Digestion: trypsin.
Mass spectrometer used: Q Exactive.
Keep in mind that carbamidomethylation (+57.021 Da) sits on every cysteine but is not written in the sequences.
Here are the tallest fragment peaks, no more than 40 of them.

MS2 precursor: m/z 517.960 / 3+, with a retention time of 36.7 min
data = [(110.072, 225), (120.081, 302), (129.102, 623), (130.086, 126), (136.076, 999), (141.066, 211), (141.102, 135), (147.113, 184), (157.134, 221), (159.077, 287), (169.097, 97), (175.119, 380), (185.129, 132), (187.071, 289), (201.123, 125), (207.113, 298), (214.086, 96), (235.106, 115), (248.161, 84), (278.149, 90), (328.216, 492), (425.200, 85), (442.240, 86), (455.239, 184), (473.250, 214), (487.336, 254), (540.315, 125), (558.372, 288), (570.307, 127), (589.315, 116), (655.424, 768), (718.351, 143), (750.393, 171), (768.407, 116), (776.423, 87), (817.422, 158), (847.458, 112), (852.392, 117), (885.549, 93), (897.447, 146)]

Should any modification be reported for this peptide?
The answer is no.

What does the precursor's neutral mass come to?
The calculation (m/z − 1.00728) × 3 returns 1550.858 Da.

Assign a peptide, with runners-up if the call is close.
1. KGWTPPTEPAALKR (confident)

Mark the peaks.
169.097 is b2-NH3 | 175.119 is y1 | 328.216 is y6++ | 425.200 is int(PPTE) | 455.239 is b4-H2O | 473.250 is b4 | 487.336 is y4 | 540.315 is y10++ | 558.372 is y5 | 570.307 is b5 | 655.424 is y6 | 750.393 is b7-H2O | 768.407 is b7 | 897.447 is b8

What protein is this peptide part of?
Peptidase M1 membrane alanine aminopeptidase domain-containing protein (MXAN_3159, Q1D7L1), residues 646 to 659.

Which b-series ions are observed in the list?
b4, b5, b7 and b8.